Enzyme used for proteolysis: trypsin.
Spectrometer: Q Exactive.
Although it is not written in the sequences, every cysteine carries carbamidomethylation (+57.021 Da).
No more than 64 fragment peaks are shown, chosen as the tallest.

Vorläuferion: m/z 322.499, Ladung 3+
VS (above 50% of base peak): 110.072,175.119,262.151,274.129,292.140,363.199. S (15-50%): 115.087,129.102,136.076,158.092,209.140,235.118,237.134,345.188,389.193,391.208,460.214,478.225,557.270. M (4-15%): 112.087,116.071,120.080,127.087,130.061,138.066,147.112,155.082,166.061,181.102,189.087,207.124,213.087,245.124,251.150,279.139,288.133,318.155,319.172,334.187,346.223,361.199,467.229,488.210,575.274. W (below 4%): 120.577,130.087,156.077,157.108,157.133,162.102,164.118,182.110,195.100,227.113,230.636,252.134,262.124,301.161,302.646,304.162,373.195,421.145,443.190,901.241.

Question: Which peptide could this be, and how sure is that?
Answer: GPHVPDTSR [0.99]

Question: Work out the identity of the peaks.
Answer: y1 = 175.119, y2 = 262.151, y3 = 363.199, y4 = 478.225, y5 = 575.274, b2 = 155.082, b3 = 292.140, b4 = 391.208, y1-H2O = 157.108, y1-NH3 = 158.092, y2-NH3 = 245.124, y3-H2O = 345.188, y4-H2O = 460.214, y5-H2O = 557.270, y5-H2O++ = 279.139, b3-H2O = 274.129, b4-H2O = 373.195, a2 = 127.087, internal TS = 189.087, internal PH-CO = 207.124, internal HV-CO = 209.140, internal PD = 213.087, internal PH = 235.118, internal HV = 237.134, internal PHV = 334.187, imm H = 110.072, imm R-NH3 = 112.087

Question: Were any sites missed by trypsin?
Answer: None.

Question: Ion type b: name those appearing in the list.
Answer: b2, b3 and b4.